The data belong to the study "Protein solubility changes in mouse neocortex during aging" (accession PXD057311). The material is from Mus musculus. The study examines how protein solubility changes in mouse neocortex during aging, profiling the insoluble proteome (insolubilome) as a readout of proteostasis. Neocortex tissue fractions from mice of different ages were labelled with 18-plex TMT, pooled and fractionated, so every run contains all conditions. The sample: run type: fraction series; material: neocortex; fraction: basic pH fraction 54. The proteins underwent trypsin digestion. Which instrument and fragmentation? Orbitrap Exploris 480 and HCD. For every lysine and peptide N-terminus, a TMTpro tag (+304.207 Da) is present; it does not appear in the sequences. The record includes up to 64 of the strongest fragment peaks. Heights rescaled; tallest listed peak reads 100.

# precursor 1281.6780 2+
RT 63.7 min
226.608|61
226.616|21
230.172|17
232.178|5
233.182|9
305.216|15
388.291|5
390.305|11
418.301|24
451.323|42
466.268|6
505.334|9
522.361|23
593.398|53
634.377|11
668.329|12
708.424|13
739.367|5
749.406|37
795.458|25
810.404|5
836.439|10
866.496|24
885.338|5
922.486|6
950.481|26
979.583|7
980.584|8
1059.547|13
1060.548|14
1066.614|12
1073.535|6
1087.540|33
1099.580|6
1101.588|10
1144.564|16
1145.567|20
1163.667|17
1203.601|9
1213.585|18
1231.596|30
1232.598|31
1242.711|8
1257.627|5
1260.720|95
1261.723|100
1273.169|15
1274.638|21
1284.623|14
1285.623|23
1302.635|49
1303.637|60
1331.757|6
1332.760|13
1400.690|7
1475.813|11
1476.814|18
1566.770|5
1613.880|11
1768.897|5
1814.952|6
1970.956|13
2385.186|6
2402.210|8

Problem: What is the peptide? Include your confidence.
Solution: ISEDSNHGSAPPSLASDAAK, 0.99

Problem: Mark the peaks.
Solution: 305.22 is intact tag | 390.31 is a1 | 418.30 is b1 | 451.32 is y1 | 466.27 is int PPSLA | 505.33 is b2 | 522.36 is y2 | 593.40 is y3 | 634.38 is b3 | 708.42 is y4 | 749.41 is b4 | 795.46 is y5 | 836.44 is b5 | 866.50 is y6 | 922.49 is a6 | 950.48 is b6 | 979.58 is y7 | 980.58 is y7 isotope | 1059.55 is a7 | 1060.55 is a7 isotope | 1066.61 is y8 | 1087.54 is b7 | 1144.56 is b8 | 1145.57 is b8 isotope | 1163.67 is y9 | 1203.60 is a9 | 1213.59 is b9-H2O | 1231.60 is b9 | 1232.60 is b9 isotope | 1242.71 is y10-H2O | 1260.72 is y10 | 1261.72 is y10 isotope | 1273.17 is p-NH3^2+ | 1274.64 is a10 | 1284.62 is b10-H2O | 1302.64 is b10 | 1303.64 is b10 isotope | 1331.76 is y11 | 1475.81 is y13 | 1476.81 is y13 isotope

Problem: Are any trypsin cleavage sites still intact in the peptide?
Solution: None.

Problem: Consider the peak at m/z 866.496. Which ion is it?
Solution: The annotation at m/z 866.496 is y6, which stands for the last 6 residues (ASDAAK), charge 1+.